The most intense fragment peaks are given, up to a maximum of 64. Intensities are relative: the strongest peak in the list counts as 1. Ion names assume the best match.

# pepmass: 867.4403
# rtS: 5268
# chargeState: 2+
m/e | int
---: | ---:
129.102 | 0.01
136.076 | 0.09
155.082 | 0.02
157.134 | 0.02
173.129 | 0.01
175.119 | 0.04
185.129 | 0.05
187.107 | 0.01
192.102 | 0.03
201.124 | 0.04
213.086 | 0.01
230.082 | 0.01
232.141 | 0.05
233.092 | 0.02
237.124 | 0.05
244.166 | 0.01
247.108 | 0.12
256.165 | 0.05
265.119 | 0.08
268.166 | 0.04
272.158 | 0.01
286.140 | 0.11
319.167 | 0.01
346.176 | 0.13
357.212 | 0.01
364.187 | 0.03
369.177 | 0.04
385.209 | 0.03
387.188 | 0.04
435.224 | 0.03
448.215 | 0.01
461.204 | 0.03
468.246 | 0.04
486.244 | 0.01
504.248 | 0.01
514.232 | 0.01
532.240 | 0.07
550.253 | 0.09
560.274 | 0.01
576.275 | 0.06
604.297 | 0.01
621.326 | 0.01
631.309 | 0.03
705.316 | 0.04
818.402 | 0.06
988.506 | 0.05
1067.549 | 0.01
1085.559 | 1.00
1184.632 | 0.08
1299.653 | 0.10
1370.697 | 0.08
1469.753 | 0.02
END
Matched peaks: imm(Y) at 136.076, internal PG at 155.082, internal TV-CO at 173.129, y1 at 175.119, internal TV at 201.124, y2 at 232.141, a2 at 237.124, b2-H2O at 247.108, b2 at 265.119, internal PGL at 268.166, internal TVA at 272.158, internal VAD at 286.140, b3-H2O at 346.176, b3 at 364.187, internal DVPG at 369.177, internal VADV at 385.209, internal TVAD at 387.188, b4 at 435.224, y4 at 448.215, y10-NH3 2+ at 486.244, b5-H2O at 532.240, b5 at 550.253, y6 at 576.275, b6-H2O at 631.309, y7 at 705.316, y8 at 818.402, y10 at 988.506, y11-H2O at 1067.549, y11 at 1085.559, y12 at 1184.632, y13 at 1299.653, y14 at 1370.697, y15 at 1469.753
Interpretation: YTVADVPGLIEGASEGR (0.99)
Formula: C75H120N20O27
Calculated mass: 1732.8632 Da
Precursor error: +1.7 ppm
Explained intensity: 87%
Bond coverage: 12 of 16
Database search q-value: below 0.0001
Neutral mass: 1732.866 Da
Order taken from the database: Y1-T2, G8-L9, G12-A13, S14-E15

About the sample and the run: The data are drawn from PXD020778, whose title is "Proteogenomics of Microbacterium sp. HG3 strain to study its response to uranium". In terms of species, the sample is from Microbacterium sp. Sample details: strain: HG3. For digestion, trypsin was used. Instrument for these spectra: Q Exactive HF.